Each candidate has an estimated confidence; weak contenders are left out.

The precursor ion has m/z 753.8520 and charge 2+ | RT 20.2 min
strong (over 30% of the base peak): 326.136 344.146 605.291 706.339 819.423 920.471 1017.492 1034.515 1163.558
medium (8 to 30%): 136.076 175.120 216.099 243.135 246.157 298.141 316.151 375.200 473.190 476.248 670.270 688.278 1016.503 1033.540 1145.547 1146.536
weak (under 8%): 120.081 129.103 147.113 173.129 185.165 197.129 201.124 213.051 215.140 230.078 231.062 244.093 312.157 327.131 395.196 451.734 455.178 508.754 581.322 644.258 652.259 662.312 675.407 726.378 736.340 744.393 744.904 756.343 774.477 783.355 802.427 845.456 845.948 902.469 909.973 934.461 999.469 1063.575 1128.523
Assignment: (+27.99)-DSLENTLTETEAR
ID confidence: more likely than not
Alternative assignments: DS(+27.99)LENTLTETEAR [less likely]
The doubt is over which residue is modified.
Observed mass: 1505.689 Da
Peaks accounted for, taking the likeliest candidate: 173.13 [SL-CO internal], 175.12 [y1], 197.13 [TL-H2O internal], 201.12 [SL internal], 213.05 [b2-H2O], 215.14 [TL internal], 216.10 [NT internal], 231.06 [b2], 243.14 [LE internal], 244.09 [EN internal], 246.16 [y2], 316.15 [a3], 326.14 [b3-H2O], 344.15 [b3], 375.20 [y3], 451.73 [y8-H2O^2+], 455.18 [b4-H2O], 473.19 [b4], 476.25 [y4], 508.75 [y9-H2O^2+], 605.29 [y5], 670.27 [b6-H2O], 688.28 [b6], 706.34 [y6], 783.36 [b7-H2O], 819.42 [y7], 902.47 [y8-H2O], 920.47 [y8], 1016.50 [y9-H2O], 1017.49 [y9-NH3], 1034.52 [y9], 1145.55 [y10-H2O], 1146.54 [y10-NH3], 1163.56 [y10]

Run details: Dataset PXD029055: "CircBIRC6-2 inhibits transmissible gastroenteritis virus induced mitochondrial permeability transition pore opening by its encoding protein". Sample from Sus scrofa domesticus. Porcine IPEC-J2 cells overexpressing Flag-tagged BIRC6-236aa were infected with the virus. Lysates were immunoprecipitated with anti-Flag or control IgG in two replicates to identify interacting proteins, and one run analysed BIRC6-236aa peptides. Enzymatic digestion was performed using trypsin. Acquisition details: instrument Orbitrap Fusion Lumos, fragmentation HCD.